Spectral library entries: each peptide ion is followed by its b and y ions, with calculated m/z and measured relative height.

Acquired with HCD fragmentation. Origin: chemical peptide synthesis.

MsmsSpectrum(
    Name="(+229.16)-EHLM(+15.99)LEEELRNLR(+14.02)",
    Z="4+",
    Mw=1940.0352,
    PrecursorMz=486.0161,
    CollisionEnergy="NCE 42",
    Mz=[496.272, 359.213, 343.227, 189.135, 593.333, 248.639, 536.791, 378.699, 472.270, 416.262, 305.182, 407.748, 609.356, 302.219, 528.284, 499.763, 435.241, 286.685, 666.851, 869.475, 756.391, 998.518],
    intensity=[100, 77, 38, 29, 27, 24, 19, 17, 17, 14, 12, 9, 8, 7, 6, 5, 3, 2, 2, 2, 1, 1],
    ion=["b2", "b1", "y5(2+)", "y1", "y9(2+)", "b2(2+)", "y8(2+)", "b4(2+)", "y7(2+)", "y3", "b3(2+)", "y6(2+)", "b3", "y2", "y12(3+)", "b6(2+)", "b5(2+)", "y4(2+)", "y10(2+)", "b5", "b4", "b6"]
)

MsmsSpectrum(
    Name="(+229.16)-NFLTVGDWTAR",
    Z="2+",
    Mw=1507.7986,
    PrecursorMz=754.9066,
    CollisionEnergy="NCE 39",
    Mz=[533.283, 344.213, 175.119, 491.282, 976.530, 604.366, 905.448, 1018.532, 1165.600, 804.482, 246.156, 347.204, 861.503, 1162.609, 648.310, 1263.657],
    intensity=[100, 49, 39, 37, 37, 29, 12, 12, 11, 8, 7, 5, 5, 3, 2, 2],
    ion=["y4", "b1", "y1", "b2", "b7", "b3", "y8", "y9", "y10", "b5", "y2", "y3", "b6", "b8", "y5", "b9"]
)

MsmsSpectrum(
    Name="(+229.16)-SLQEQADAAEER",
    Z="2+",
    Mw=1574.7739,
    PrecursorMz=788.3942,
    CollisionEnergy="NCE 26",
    Mz=[575.278, 1001.510, 175.119, 304.162, 1401.670, 687.387, 1272.627, 558.345, 889.401, 317.202, 1018.444, 1146.502, 430.286, 815.446, 1072.547, 1143.584, 1259.586, 886.483, 690.305, 761.342, 433.204, 504.241],
    intensity=[100, 86, 33, 23, 23, 20, 17, 14, 14, 13, 12, 12, 11, 10, 10, 10, 10, 9, 6, 6, 4, 4],
    ion=["y5", "b7", "y1", "y2", "b11", "b4", "b10", "b3", "y8", "b1", "y9", "y10", "b2", "b5", "b8", "b9", "y11", "b6", "y6", "y7", "y3", "y4"]
)

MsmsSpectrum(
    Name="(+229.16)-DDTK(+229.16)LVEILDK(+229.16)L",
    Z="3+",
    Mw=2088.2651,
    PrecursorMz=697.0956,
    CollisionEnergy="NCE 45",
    Mz=[489.360, 630.366, 460.224, 516.310, 459.768, 345.197, 565.845, 604.387, 717.471, 561.272, 959.597, 830.555, 686.908, 800.964, 1031.614, 918.530, 1058.666, 1259.725, 815.531, 1130.682, 1171.750, 586.379],
    intensity=[100, 76, 75, 48, 44, 38, 37, 32, 26, 18, 15, 13, 11, 11, 11, 10, 10, 8, 6, 6, 6, 5],
    ion=["y2", "b7(2+)", "b2", "b5(2+)", "b4(2+)", "b1", "b6(2+)", "y3", "y4", "b3", "y6", "y5", "b8(2+)", "b10(2+)", "b5", "b4", "y7", "b7", "y10(2+)", "b6", "y8", "y8(2+)"]
)

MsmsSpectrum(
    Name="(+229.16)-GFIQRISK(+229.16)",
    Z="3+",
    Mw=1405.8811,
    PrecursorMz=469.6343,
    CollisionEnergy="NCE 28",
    Mz=[463.308, 416.256, 547.344, 576.392, 434.260, 376.276, 472.798, 675.403],
    intensity=[100, 67, 50, 50, 33, 25, 8, 8],
    ion=["y2", "b5(2+)", "b3", "y3", "b2", "y1", "b6(2+)", "b4"]
)

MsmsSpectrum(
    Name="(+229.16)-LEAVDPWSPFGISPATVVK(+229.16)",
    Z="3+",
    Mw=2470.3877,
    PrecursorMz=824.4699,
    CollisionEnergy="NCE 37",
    Mz=[757.429, 843.550, 376.276, 475.344, 930.582, 642.402, 1040.561, 1127.593, 675.460, 343.254, 543.334, 854.482, 574.413, 472.297, 1100.688, 746.497, 422.279, 1043.666, 1344.809, 1428.736, 672.908],
    intensity=[100, 52, 43, 41, 35, 23, 21, 21, 17, 16, 15, 13, 11, 8, 7, 6, 4, 4, 4, 4, 3],
    ion=["b5", "y6", "y1", "y2", "y7", "b4", "b7", "b8", "y4", "b1", "b3", "b6", "y3", "b2", "y9", "y5", "y6(2+)", "y8", "y11", "b11", "y11(2+)"]
)

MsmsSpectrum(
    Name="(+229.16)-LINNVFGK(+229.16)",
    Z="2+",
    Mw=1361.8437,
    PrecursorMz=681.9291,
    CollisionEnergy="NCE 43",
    Mz=[343.254, 684.424, 580.366, 433.297, 570.381, 456.338, 376.276, 783.493, 907.520, 679.434, 793.477, 1020.604, 930.561, 987.582],
    intensity=[100, 48, 47, 41, 27, 25, 20, 18, 17, 12, 12, 10, 7, 3],
    ion=["b1", "b4", "y3", "y2", "b3", "b2", "y1", "b5", "y6", "y4", "y5", "y7", "b6", "b7"]
)

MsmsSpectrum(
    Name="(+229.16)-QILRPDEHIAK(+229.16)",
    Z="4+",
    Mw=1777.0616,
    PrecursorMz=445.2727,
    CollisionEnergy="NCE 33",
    Mz=[447.313, 609.843, 541.314, 476.793, 376.276, 560.397, 406.898, 370.753, 471.313, 358.229, 413.753, 519.793, 280.702, 349.232, 474.287, 468.272, 710.927, 1081.620],
    intensity=[100, 85, 80, 44, 30, 19, 16, 4, 4, 3, 3, 3, 2, 2, 2, 1, 1, 1],
    ion=["y2", "b8(2+)", "b7(2+)", "b6(2+)", "y1", "y3", "b8(3+)", "b4(2+)", "b2", "b1", "y5(2+)", "y7(2+)", "y3(2+)", "y4(2+)", "y10(3+)", "b10(3+)", "y10(2+)", "b7"]
)

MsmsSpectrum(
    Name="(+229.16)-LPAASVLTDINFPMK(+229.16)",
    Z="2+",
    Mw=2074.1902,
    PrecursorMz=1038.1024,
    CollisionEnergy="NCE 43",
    Mz=[604.369, 343.254, 376.276, 669.413, 751.437, 511.344, 768.482, 582.381, 1097.640, 865.480, 507.316, 440.307, 881.566, 978.564],
    intensity=[100, 92, 68, 31, 24, 22, 21, 14, 12, 11, 9, 7, 7, 6],
    ion=["y3", "b1", "y1", "b5", "y4", "b3", "b6", "b4", "b9", "y5", "y2", "b2", "b7", "y6"]
)

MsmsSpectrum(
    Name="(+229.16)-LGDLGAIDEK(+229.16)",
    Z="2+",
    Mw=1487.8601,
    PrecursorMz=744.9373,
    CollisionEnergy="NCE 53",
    Mz=[515.303, 343.254, 685.408, 376.276, 400.276, 505.318, 628.387, 756.445, 620.345, 984.556, 733.429],
    intensity=[100, 33, 24, 23, 20, 19, 10, 6, 5, 2, 1],
    ion=["b3", "b1", "b5", "y1", "b2", "y2", "b4", "b6", "y3", "b8", "y4"]
)

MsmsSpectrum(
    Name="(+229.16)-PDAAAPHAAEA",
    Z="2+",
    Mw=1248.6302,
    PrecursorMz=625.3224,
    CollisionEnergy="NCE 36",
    Mz=[655.361, 445.240, 480.759, 584.324, 516.277, 580.799, 442.250, 752.414, 513.287, 595.283, 498.231, 889.473, 219.098],
    intensity=[100, 90, 42, 27, 20, 13, 12, 10, 7, 5, 3, 3, 1],
    ion=["b5", "b7(2+)", "b8(2+)", "b4", "b9(2+)", "b10(2+)", "b2", "b6", "b3", "y6", "y5", "b7", "y2"]
)